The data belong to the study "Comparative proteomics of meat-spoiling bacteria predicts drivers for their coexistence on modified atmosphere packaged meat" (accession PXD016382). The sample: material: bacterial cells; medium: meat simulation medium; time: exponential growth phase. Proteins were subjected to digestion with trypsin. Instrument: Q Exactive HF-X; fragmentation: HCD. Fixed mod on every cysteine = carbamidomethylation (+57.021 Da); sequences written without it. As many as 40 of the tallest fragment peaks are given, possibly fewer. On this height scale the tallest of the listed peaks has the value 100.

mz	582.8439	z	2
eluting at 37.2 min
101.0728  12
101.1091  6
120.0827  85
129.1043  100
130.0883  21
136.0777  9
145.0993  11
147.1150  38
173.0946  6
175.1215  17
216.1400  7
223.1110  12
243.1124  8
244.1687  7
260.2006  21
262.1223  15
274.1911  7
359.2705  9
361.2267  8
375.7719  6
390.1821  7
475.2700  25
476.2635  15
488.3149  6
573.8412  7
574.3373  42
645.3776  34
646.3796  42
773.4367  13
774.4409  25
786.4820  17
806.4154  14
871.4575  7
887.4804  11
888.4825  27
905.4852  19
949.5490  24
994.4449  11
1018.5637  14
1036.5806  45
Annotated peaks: 147.12 y(1) +K | 260.20 y(2) +L | 359.27 y(3) +V | 488.31 y(4) +E | 786.48 y(7) +GQL | 949.55 y(8) +Y | 1036.58 y(9) +S | 216.14 b(2) +KS | 806.42 b(7) | 905.49 b(8) +V | 1018.56 b(9) +L | 129.10 y(1)-H2O | 130.09 y(1)-NH3 | 887.48 b(8)-H2O | 101.11 a(1) | 573.84 precursor-H2O^2 | 101.07 Imm-Q | 136.08 Imm-Y
Best candidate: KSYGQLEVLK, confident
Calculated mass: 1163.6550 Da | Precursor mass error: +15.6 ppm | Explained intensity: 47% | Cleavages seen: 7 of 9 | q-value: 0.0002 | Protein match: Amino acid ABC transporter ATP-binding protein (artR, A0A1D2K1V2) | Organism: Brochothrix thermosphacta | Precursor neutral mass: 1163.673 Da
Likely co-fragmented peptide: GAFNQAVNSVR [z=2] - 175.12 y(1) | 274.19 y(2) | 361.23 y(3) | 390.18 b(4) | 475.27 y(4) | 574.34 y(5) | 645.38 y(6) | 773.44 y(7)